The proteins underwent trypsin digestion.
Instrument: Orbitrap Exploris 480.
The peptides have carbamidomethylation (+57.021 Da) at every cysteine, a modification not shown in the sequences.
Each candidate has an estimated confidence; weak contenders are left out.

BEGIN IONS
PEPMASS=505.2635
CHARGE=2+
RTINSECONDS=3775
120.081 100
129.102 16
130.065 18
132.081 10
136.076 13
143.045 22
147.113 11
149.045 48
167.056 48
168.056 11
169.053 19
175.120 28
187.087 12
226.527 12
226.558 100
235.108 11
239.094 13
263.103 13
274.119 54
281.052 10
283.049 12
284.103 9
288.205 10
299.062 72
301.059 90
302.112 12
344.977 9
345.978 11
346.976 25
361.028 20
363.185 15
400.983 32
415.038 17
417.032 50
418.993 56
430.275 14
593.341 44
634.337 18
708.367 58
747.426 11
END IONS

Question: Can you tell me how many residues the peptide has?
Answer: 9 residues in total.

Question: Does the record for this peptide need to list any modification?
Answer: No, nothing to report.

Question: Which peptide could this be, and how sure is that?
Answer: FDLASITDK [near certain, 99%]

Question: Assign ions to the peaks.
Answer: 147.113 y1 | 363.185 y3 | 634.337 y6 | 747.426 y7 | 263.103 b2 | 129.102 y1-H2O | 235.108 a2 | 120.081 imm F